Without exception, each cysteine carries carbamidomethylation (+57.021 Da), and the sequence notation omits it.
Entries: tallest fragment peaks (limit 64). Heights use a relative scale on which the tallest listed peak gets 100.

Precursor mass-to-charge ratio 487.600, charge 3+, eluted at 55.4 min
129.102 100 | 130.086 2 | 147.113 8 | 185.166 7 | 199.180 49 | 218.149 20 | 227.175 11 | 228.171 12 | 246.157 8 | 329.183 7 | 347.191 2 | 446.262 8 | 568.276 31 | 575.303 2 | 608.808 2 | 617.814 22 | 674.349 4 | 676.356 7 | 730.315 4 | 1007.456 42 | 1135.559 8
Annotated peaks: y1 (147.113), y2 (218.149), y3 (347.191), y4 (446.262), y5 (575.303), y6 (676.356), y9 (1007.456), y10 (1135.559), y10++ (568.276), y11++ (617.814), y12++ (674.349), b2 (227.175), y1-H2O (129.102), y1-NH3 (130.086), y3-H2O (329.183), y11-H2O++ (608.808), a2 (199.180), int. VK (228.171)
Assignment: IIVKSEDTEVEAK
Est. probability: 85%
Next best: IIVKSEESEVEAK (5%)
The evidence is split between these peptides.
Modifications: none; Calculated monoisotopic mass: 1459.7770 Da; Intensity explained: 95%; Organism: Pseudomonas putida; Measured neutral mass: 1459.778 Da

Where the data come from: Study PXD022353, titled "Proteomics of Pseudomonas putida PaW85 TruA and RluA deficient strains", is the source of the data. Derived from Pseudomonas putida KT2440. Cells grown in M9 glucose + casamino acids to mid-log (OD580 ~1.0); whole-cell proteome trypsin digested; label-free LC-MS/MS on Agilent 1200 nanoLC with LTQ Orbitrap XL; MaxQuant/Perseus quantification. Enzyme used for proteolysis: trypsin. The data come from LTQ Orbitrap XL.